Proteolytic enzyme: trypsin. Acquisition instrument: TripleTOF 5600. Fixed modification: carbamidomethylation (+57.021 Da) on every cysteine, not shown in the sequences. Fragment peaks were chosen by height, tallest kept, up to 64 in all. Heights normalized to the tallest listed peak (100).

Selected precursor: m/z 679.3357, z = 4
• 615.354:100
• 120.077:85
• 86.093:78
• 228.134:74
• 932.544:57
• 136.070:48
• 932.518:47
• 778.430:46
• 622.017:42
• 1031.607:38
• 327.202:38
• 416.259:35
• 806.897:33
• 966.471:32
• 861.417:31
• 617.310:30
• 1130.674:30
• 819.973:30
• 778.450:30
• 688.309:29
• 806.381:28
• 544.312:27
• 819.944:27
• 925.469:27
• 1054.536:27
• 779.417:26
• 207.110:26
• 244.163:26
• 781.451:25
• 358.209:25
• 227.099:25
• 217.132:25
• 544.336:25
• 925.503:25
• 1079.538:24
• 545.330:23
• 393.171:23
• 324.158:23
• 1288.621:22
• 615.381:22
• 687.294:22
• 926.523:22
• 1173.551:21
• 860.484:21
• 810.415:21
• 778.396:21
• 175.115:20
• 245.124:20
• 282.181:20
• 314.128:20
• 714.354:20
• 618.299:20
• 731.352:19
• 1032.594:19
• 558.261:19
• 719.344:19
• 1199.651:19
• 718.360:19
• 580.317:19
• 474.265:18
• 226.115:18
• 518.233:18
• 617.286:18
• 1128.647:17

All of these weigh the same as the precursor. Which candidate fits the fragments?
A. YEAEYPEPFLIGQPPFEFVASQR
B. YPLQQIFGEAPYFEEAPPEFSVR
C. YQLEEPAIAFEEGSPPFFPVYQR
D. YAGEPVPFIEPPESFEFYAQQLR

Answer: D

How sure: near certain, 99%
Interpreted peaks:
416.259  y3 +QLR
544.312  y4 +Q
615.354  y5 +A
778.430  y6 +Y
925.503  y7 +F
1054.536  y8 +E
1288.621  y10 +SF
806.381  y13 2+ +PPE
518.233  b5
617.286  b6 +V
714.354  b7 +P
861.417  b8 +F
207.110  a2
358.209  int. PFI
687.294  int. PPESFE